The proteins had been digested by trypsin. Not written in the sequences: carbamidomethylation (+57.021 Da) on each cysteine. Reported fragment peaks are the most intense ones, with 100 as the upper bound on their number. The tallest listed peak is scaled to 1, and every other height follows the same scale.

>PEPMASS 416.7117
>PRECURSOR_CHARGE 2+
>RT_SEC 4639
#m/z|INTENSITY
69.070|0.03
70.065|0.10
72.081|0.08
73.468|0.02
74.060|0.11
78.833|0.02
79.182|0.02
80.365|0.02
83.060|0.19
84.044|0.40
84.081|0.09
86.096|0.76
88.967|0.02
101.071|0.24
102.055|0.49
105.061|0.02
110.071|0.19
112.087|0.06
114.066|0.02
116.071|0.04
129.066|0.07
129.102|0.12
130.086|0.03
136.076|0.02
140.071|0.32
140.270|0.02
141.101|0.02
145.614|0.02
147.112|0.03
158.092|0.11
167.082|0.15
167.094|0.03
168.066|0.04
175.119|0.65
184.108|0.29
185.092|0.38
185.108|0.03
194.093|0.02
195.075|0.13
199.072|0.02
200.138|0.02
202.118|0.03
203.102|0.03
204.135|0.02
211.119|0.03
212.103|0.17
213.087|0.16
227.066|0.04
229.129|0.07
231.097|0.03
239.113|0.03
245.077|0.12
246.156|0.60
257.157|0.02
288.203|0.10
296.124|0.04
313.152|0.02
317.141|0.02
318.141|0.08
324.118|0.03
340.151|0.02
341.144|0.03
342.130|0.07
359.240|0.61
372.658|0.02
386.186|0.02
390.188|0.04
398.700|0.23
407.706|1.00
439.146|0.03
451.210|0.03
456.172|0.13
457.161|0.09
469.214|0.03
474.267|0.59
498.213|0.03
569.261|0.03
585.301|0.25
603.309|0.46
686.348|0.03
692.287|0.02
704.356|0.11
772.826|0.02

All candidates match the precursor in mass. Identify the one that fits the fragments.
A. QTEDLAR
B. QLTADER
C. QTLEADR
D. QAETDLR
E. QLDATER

A
Ion matches (b and y): 6 for A, 2 for B, 3 for C, 3 for D and 2 for E.

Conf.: confident
Peak assignments: 74.06 (immonium T), 84.04 (immonium E-H2O), 86.10 (immonium L/I), 101.07 (a1), 102.06 (immonium E), 112.09 (immonium R-NH3), 158.09 (y1-NH3), 175.12 (y1), 202.12 (a2), 203.10 (internal TE-CO), 212.10 (b2-H2O), 213.09 (b2-NH3), 227.07 (internal ED-H2O), 229.13 (y2-NH3), 231.10 (internal TE), 245.08 (internal ED), 246.16 (y2), 341.14 (b3-H2O), 342.13 (b3-NH3), 359.24 (y3), 407.71 (p-H2O^2), 456.17 (b4-H2O), 474.27 (y4), 569.26 (b5-H2O), 585.30 (y5-H2O), 603.31 (y5), 686.35 (y6-H2O), 704.36 (y6)